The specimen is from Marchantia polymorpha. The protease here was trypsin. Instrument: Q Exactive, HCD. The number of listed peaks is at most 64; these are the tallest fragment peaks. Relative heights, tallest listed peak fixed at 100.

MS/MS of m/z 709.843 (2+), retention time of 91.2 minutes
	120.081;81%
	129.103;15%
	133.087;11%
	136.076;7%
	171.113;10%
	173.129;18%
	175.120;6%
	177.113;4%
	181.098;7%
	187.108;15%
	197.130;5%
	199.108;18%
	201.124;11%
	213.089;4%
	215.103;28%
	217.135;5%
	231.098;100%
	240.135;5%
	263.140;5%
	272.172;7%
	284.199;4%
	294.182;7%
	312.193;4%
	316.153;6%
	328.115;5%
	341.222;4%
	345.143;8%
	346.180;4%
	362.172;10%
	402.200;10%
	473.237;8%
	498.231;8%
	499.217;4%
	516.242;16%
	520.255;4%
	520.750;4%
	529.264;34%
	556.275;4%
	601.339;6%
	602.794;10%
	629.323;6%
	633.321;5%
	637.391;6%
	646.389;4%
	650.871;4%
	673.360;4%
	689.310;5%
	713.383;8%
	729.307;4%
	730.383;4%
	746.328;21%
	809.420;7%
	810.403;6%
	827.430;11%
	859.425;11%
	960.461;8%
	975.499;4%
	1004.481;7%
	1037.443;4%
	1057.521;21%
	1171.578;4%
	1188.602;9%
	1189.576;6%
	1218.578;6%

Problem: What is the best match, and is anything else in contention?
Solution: VDFPTLGSEKNPD [99%]

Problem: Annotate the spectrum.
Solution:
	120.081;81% [imm(F)]
	129.103;15% [?]
	133.087;11% [?]
	136.076;7% [?]
	171.113;10% [internal LG]
	173.129;18% [?]
	175.120;6% [?]
	177.113;4% [?]
	181.098;7% [internal PT-H2O]
	187.108;15% [a2]
	197.130;5% [?]
	199.108;18% [internal PT]
	201.124;11% [?]
	213.089;4% [y2-H2O]
	215.103;28% [b2]
	217.135;5% [?]
	231.098;100% [y2]
	240.135;5% [?]
	263.140;5% [?]
	272.172;7% [?]
	284.199;4% [?]
	294.182;7% [internal PTL-H2O]
	312.193;4% [internal PTL]
	316.153;6% [?]
	328.115;5% [y3-NH3]
	341.222;4% [?]
	345.143;8% [y3]
	346.180;4% [internal FPT]
	362.172;10% [b3]
	402.200;10% [internal GSEK]
	473.237;8% [y4]
	498.231;8% [?]
	499.217;4% [?]
	516.242;16% [?]
	520.255;4% [y10-H2O²⁺]
	520.750;4% [y10-NH3²⁺]
	529.264;34% [y10²⁺]
	556.275;4% [?]
	601.339;6% [?]
	602.794;10% [y11²⁺]
	629.323;6% [?]
	633.321;5% [?]
	637.391;6% [?]
	646.389;4% [?]
	650.871;4% [?]
	673.360;4% [b6]
	689.310;5% [y6]
	713.383;8% [?]
	729.307;4% [y7-NH3]
	730.383;4% [b7]
	746.328;21% [y7]
	809.420;7% [?]
	810.403;6% [?]
	827.430;11% [?]
	859.425;11% [y8]
	960.461;8% [y9]
	975.499;4% [?]
	1004.481;7% [?]
	1037.443;4% [?]
	1057.521;21% [y10]
	1171.578;4% [b11-NH3]
	1188.602;9% [b11]
	1189.576;6% [?]
	1218.578;6% [?]

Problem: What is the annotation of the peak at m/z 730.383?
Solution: Ion b7 is the peak at m/z 730.383: the first 7 residues (VDFPTLG), charge 1+.